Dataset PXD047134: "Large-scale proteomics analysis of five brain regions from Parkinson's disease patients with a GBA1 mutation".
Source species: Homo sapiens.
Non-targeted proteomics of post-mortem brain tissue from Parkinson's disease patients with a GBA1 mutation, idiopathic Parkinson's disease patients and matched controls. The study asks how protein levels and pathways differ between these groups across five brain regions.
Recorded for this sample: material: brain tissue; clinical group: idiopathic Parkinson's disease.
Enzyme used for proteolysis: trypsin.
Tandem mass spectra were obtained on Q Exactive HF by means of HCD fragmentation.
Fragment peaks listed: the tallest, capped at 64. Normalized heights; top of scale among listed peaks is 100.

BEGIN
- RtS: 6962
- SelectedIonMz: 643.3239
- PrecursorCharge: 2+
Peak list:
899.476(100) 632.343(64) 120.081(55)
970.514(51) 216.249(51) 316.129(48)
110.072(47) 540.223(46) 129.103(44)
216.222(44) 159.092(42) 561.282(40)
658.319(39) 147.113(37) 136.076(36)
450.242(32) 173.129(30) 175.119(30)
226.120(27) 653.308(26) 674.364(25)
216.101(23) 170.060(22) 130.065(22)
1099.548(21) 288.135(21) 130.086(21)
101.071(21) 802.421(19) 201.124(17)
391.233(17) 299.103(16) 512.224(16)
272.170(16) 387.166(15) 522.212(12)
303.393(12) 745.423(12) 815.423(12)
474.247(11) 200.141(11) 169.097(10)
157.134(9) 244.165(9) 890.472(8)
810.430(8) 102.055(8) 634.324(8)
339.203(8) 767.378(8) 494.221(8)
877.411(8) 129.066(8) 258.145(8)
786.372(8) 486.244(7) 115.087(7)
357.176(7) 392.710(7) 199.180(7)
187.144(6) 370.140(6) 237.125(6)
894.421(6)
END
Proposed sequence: WEAPQISCVPR (99%)
Chemical formula: C57H88N16O16S
Theoretical neutral mass: 1284.6285 Da
Bonds covered: 9 of 10
Source protein: Brevican core protein (BCAN, Q96GW7)
Organism: Homo sapiens
Annotated peaks: 101.07 [imm(Q)] | 102.06 [imm(E)] | 159.09 [imm(W)] | 175.12 [y1] | 272.17 [y2] | 288.14 [a2] | 316.13 [b2] | 339.20 [PQI internal] | 387.17 [b3] | 392.71 [y7-H2O^2] | 450.24 [y8^2] | 474.25 [y4] | 561.28 [y5] | 634.32 [prec-H2O^2] | 674.36 [y6] | 802.42 [y7] | 899.48 [y8] | 970.51 [y9] | 1099.55 [y10]